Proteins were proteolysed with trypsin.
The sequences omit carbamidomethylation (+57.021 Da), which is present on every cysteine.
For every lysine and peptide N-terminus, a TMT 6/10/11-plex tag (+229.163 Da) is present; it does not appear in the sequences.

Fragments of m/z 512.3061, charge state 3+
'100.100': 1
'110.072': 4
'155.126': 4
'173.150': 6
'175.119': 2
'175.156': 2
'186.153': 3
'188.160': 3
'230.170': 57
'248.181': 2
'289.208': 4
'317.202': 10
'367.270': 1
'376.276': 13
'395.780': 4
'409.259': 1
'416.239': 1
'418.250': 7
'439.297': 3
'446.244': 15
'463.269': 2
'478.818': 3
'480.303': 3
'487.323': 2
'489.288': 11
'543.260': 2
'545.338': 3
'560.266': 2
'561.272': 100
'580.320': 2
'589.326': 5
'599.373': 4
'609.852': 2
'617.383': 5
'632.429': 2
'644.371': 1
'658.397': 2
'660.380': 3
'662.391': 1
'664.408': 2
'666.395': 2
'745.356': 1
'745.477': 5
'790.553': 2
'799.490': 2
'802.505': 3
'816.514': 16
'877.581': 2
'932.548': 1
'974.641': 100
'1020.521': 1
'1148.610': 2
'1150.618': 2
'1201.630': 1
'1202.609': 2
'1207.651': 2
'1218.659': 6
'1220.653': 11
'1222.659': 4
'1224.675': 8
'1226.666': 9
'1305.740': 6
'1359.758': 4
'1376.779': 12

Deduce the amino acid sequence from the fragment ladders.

Given a precursor m/z of 512.3061 and a charge of 3+, the neutral mass equals 1533.896 Da.

y series, C-terminal end first, starting from the mass of water plus a proton (19.018):
y1 376.276: +357.258 = K(+229.16)
y3 790.553: +414.277 = a gap that could be G + K(+229.16)
y4 877.581: +87.028 = S
y5 974.641: +97.060 = P
Subtract the last y ion from the whole peptide (MH+): 560.26 = an unresolved gap

Start at 1.007 (a proton) and follow the b series from the N-terminus:
b1 317.202: +316.195 = S with the terminal +229.16
b2 446.244: +129.042 = E
b3 561.272: +115.028 = D
b5 745.356: +184.084 = a gap that could be P + S
From the last b ion to the whole peptide (MH+, less water): 771.54 = an unresolved gap

Putting the steps together: SEDPS<gap 414.277>K. This is not a full sequence.

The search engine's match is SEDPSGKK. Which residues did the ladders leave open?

Gap 414.277 -> GK(tmt) (414.279)
Total: 1533.897 Da calculated, 1533.896 Da from the precursor.

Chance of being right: 0.99
Identified fragments:
* 376.276 = y1
* 367.270 = y2(2+)
* 790.553 = y3
* 395.780 = y3(2+)
* 877.581 = y4
* 439.297 = y4(2+)
* 974.641 = y5
* 545.338 = y6(2+)
* 609.852 = y7(2+)
* 317.202 = b1
* 446.244 = b2
* 561.272 = b3
* 745.356 = b5
* 580.320 = b7(2+)
* 478.818 = y5-H2O(2+)
* 543.260 = b3-H2O
* 289.208 = a1
* 418.250 = a2
* 599.373 = PSGK internal
* 230.170 = cleaved tag